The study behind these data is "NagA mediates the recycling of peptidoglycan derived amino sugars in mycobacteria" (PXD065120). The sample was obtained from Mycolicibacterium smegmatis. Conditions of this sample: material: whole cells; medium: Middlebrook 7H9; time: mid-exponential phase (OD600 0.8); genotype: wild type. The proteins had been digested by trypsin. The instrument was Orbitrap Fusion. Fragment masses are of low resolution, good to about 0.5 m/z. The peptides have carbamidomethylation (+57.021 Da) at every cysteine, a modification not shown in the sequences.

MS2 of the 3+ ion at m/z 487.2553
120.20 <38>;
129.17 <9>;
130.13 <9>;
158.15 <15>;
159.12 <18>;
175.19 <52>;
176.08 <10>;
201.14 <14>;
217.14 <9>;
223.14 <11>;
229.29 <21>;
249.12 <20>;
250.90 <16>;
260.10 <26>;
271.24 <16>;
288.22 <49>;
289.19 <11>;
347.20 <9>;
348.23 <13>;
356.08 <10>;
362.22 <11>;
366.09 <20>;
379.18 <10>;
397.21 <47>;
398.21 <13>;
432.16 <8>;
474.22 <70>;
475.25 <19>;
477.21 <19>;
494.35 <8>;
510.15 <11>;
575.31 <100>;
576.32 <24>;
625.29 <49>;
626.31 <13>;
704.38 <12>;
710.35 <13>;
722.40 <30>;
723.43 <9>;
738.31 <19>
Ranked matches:
#1 MQHIDLFTWLR	0.99
Modifications: none
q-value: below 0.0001
Neutral mass: 1458.744 Da
Explained peaks:
- 575.31: y(4)
- 474.22: y(3)
- 175.19: y(1)
- 625.29: b(5)
- 288.22: y(2)
- 397.21: b(3)
- 120.20: imm F
- 722.40: y(5)
- 260.10: b(2)
- 576.32: y(4) isotope
- 738.31: b(6)
- 475.25: y(3) isotope
- 159.12: imm W
- 398.21: b(3) isotope
- 626.31: b(5) isotope
- 379.18: b(3)-H2O
- 723.43: y(5) isotope